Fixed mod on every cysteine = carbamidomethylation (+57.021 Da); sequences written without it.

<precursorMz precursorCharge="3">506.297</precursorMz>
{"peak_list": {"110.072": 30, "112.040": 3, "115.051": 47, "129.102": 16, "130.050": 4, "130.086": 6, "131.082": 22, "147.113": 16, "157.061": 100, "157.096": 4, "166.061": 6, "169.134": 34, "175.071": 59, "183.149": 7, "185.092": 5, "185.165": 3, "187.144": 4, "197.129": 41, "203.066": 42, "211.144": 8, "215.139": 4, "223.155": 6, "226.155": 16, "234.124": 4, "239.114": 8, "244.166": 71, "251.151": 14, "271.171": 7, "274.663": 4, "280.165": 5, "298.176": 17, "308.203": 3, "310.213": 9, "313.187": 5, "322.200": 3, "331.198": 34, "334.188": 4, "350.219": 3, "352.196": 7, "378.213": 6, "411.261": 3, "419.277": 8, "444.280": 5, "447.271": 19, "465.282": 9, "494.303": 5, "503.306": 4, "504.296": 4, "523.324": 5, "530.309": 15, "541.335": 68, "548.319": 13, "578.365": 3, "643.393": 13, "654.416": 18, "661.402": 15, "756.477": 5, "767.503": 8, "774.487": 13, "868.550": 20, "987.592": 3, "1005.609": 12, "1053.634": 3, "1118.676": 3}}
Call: SDPVIHTLLPLSPK
Posterior probability: 0.99
Also possible: nothing close
Backbone bonds with an ion: 10 of 13
Order not shown by the fragments: S1-D2, P3-I5
Peak assignments: Imm-H 110.07 | y1-H2O 129.10 | y1-NH3 130.09 | y1 147.11 | y3-H2O^2 157.10 | internal PV-CO 169.13 | a2 175.07 | internal LP-CO 183.15 | internal SP 185.09 | internal TL-CO 187.14 | internal PV 197.13 | b2 203.07 | internal LP 211.14 | internal TL 215.14 | internal IH-CO 223.16 | y2-H2O 226.16 | internal HT 239.11 | y2 244.17 | internal IH 251.15 | y5^2 271.17 | internal PLS-H2O 280.17 | internal PLS 298.18 | internal PVI 310.21 | y3-H2O 313.19 | y3 331.20 | internal IHT-H2O 334.19 | internal VIH 350.22 | internal IHT 352.20 | internal LPLS 411.26 | y4 444.28 | internal PVIH 447.27 | internal IHTL 465.28 | y9-H2O^2 494.30 | y9^2 503.31 | y5-H2O 523.32 | y5 541.34 | internal PVIHT 548.32 | y6 654.42 | internal PVIHTL 661.40 | y7 767.50 | y8 868.55 | y9-H2O 987.59 | y9 1005.61

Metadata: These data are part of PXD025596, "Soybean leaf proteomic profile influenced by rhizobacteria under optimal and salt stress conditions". The sample was sourced from Glycine max. Leaf protein extracted with a plant total protein kit after methanol/acetone washes, tryptic digestion, shotgun LC-MS/MS on Orbitrap, Mascot search against soybean RefSeq. The sample: material: leaf; setting: growth chamber, vermiculite; time: 28 days after planting. Enzyme: trypsin. The instrument used was Q Exactive HF.